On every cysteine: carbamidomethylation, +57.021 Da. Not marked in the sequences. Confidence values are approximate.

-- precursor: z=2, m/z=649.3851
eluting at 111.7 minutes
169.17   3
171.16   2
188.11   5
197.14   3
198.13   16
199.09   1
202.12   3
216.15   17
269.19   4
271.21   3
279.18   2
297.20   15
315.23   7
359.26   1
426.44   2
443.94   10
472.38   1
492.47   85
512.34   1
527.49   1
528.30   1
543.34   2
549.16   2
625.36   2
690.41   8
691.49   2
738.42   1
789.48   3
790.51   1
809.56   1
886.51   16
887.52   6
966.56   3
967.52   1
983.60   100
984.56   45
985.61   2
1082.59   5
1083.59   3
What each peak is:
  359.26 y3 +IAR
  472.38 y4 +I
  543.34 y5 +A
  690.41 y6 +F
  789.48 y7 +V
  886.51 y8 +P
  443.94 y8^2
  983.60 y9 +P
  492.47 y9^2
  1082.59 y10 +V
  216.15 b2 +NT
  315.23 b3 +V
  966.56 y9-NH3
  198.13 b2-H2O
  297.20 b3-H2O
  738.42 b7-NH3
  188.11 a2
  691.49 y6 isotope
  790.51 y7 isotope
  887.52 y8 isotope
  967.52 y9-NH3 isotope
  984.56 y9 isotope
  1083.59 y10 isotope
Putative peptide: NTVPPVFAIIAR
Confidence: secure
Mass error: +0.2 ppm
Share of listed intensity explained: 92%
Cleavages seen: 8 of 11
Source protein: Vitellogenin 2 (vtg2, Q1MTC4)
Position in protein: 1163-1174

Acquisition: Sample origin: Danio rerio. The peptides come from proteins digested with trypsin. Instrument = LTQ Orbitrap; fragmentation = HCD. MS2 resolution: low (0.5 m/z tolerance).